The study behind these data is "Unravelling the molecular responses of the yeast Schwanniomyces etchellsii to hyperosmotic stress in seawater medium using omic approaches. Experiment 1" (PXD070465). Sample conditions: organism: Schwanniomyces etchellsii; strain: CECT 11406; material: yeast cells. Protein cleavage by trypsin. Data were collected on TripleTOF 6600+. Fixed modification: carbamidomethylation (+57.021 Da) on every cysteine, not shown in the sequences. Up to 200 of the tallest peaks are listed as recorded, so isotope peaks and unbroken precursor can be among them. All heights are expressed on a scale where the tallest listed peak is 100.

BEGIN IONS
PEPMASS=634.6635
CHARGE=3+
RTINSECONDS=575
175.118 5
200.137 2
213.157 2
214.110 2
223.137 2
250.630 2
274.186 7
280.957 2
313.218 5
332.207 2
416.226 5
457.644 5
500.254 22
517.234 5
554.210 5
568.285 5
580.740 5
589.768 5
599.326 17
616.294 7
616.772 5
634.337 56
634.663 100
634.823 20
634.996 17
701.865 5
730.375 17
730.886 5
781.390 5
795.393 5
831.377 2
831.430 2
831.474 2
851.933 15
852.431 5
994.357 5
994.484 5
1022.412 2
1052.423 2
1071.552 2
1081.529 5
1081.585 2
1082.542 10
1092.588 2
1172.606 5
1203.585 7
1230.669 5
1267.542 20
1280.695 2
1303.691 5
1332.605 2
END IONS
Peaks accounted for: y1 +R (175.12); y4 +SHT (500.25); y4(2+) (250.63); y5 +V (599.33); y6 +M (730.38); y7 +T (831.43); y11 (1203.59); y12 +E (1332.61); y14(2+) +EK (795.39); y15(2+) +I (851.93); y15(3+) (568.29); b2 +AK (200.14); b3 +I (313.22); b10 (1071.55); b11 +T (1172.61); b13(2+) +MV (701.87); precursor(3+) (634.66); precursor(3+)+i (635.00); y15(2+)+i (852.43)
Putative IDs:
1. AKIEKEGSDLTMVSHTR, confident, 99%
Share of listed intensity explained: 53% | Cleavages seen: 9 of 16 | Neutral mass: 1900.969 Da | Residues whose order the peaks leave open: A1-K2, E4-K5, G7-L10, S14-T16